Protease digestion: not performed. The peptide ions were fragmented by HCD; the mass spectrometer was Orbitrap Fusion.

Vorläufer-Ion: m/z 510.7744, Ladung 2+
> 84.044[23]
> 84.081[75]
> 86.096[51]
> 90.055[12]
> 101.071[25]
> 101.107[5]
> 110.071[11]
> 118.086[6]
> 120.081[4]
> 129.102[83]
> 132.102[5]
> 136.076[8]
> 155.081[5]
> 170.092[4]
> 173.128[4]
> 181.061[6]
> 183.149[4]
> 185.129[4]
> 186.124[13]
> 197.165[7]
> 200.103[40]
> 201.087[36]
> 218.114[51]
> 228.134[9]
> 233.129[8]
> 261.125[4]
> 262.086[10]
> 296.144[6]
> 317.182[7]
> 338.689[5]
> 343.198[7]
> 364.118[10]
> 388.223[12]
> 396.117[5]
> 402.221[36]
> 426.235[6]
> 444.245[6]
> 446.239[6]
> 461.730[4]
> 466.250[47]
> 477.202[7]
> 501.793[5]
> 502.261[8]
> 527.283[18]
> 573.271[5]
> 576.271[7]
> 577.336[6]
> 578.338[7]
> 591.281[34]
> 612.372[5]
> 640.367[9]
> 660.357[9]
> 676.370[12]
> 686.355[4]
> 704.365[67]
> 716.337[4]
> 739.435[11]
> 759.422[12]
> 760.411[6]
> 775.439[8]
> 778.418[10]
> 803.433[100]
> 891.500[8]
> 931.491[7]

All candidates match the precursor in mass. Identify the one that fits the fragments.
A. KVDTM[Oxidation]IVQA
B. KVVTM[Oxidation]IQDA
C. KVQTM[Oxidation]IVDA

A

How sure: 99%
Explained peaks: 84.044 imm. Q-NH3, 84.081 imm. K-NH3, 86.096 imm. L/I, 90.055 y1, 101.071 imm. Q, 101.107 a1, 200.103 y2-H2O, 201.087 y2-NH3, 218.114 y2, 228.134 int VQ, 261.125 int M[Oxidation]I, 296.144 b5(2+), 317.182 y3, 343.198 b3, 364.118 int DTM[Oxidation], 402.221 b7(2+), 426.235 b4-H2O, 444.245 b4, 466.250 b8(2+), 477.202 int DTM[Oxidation]I, 502.261 parent-NH3(2+), 527.283 b5-CH4SO, 573.271 b5-H2O, 591.281 b5, 640.367 b6-CH4SO, 676.370 a6, 686.355 b6-H2O, 704.365 b6, 739.435 b7-CH4SO, 775.439 a7, 803.433 b7, 931.491 b8